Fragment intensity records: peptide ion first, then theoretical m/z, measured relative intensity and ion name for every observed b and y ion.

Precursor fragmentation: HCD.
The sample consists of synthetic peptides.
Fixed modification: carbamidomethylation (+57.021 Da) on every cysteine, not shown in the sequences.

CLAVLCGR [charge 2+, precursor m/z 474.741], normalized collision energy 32
175.119 3 y1
232.140 3 y2
274.122 23 b2
345.159 27 b3
392.171 10 y3
444.228 2 b4
505.255 31 y4
604.324 33 y5
675.361 100 y6
788.445 8 y7

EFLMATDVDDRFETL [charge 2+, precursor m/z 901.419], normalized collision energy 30
132.102 8 y1
233.150 17 y2
277.118 100 b2
390.202 59 b3
521.243 8 b4
592.280 6 b5
665.362 16 y5
780.389 28 y6
895.416 30 y7
994.484 27 y8
1109.511 39 y9
1210.559 68 y10
1281.596 71 y11
1293.578 6 b11
1412.636 44 y12
1525.720 9 y13
1569.689 4 b13

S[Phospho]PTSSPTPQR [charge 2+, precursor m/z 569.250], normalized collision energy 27
175.119 5 y1
265.058 18 b2
299.669 4 y5(2+)
303.178 1 y2
343.185 3 y6(2+)
366.106 12 b3
400.230 28 y3
437.225 2 y8(2+)
453.138 3 b4
485.751 6 y9(2+)
501.278 4 y4
540.170 5 b5
598.331 100 y5
685.363 57 y6
738.271 1 b7
772.395 59 y7
873.442 9 y8